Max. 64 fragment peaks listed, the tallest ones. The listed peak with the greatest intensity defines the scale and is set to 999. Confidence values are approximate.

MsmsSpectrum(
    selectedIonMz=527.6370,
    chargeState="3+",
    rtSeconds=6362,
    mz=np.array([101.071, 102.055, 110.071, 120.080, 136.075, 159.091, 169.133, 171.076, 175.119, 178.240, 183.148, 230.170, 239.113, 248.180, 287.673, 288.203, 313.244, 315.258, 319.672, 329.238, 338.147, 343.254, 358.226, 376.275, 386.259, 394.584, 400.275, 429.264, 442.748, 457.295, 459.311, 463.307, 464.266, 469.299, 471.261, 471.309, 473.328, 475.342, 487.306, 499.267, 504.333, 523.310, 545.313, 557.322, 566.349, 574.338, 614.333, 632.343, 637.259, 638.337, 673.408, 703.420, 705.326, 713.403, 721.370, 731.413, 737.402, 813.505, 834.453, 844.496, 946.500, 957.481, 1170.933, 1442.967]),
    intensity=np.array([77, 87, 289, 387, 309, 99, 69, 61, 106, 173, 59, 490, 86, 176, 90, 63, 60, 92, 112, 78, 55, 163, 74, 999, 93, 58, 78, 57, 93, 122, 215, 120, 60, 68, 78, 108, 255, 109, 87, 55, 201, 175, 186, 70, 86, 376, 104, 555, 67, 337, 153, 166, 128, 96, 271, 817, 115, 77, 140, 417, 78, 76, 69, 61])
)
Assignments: 376.275 y(1); 731.413 b(5); 632.343 b(4); 230.170 cleaved tag; 844.496 b(6); 574.338 y(3)-CH4SO; 638.337 y(3); 459.311 y(2)-CH4SO; 545.313 b(3); 523.310 y(2); 703.420 a(5); 343.254 b(1); 673.408 y(4)-CH4SO; 737.402 y(4); 319.672 y(3)²⁺; 614.333 b(4)-H2O; 713.403 b(5)-H2O; 315.258 a(1); 287.673 y(3)-CH4SO²⁺
Best candidate: [+229.1629]-ISDSVLVDM[+15.9949]K[+229.1629]
Confidence: 99%
Competing matches: nothing close
Modified residues: a TMT 6/10/11-plex tag on the N-terminus, oxidation on M9 and a TMT 6/10/11-plex tag on K10
Elemental formula: C63[13C]8H123N13[15N]2O22S
Intensity explained: 53%
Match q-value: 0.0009
Order not fixed by the main ion series: S2-D3

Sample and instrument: The sample analysed here came from Felis catus. Recorded for this sample: material: kidney cortex. Digestion: trypsin. Instrument used: Orbitrap Fusion Lumos.